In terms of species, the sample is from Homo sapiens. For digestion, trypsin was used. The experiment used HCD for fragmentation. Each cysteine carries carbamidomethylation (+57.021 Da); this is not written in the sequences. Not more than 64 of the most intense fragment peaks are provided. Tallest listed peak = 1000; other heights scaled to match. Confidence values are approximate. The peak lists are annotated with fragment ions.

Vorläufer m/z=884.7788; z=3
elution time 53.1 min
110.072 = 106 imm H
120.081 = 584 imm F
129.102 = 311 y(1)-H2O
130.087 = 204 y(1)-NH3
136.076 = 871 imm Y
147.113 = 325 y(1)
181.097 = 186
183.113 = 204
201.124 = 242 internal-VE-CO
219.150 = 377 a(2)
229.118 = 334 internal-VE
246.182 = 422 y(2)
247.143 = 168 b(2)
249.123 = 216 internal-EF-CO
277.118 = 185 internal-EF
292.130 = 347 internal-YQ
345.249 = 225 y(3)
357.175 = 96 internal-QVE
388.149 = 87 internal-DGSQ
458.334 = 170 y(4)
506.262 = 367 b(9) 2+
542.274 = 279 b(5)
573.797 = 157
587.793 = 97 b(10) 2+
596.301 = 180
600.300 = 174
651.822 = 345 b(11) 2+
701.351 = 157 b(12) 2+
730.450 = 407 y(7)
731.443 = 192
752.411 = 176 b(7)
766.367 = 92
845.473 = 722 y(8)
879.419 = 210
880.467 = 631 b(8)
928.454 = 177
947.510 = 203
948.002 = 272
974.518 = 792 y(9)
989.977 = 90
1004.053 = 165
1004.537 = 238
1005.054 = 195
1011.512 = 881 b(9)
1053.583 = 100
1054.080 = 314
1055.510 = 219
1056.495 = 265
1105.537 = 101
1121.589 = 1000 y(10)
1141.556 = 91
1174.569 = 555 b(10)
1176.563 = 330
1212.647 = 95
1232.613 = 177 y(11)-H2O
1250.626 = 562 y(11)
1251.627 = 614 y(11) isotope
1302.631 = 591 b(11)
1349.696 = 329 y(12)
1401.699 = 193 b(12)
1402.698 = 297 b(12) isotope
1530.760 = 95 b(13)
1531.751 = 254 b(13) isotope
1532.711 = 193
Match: FVASHPIQMYQVEFEDGSQLVVK selected as M+1
Posterior probability: 0.90
Modified residues: none; Elemental formula: C121H183N29O36S; Calculated monoisotopic mass: 2650.3101 Da; Matched intensity: 77%; Neutral mass: 2651.315 Da (M+1 peak); Order not shown by the fragments: F1-V2, A3-H5, P6-I7, G17-Q19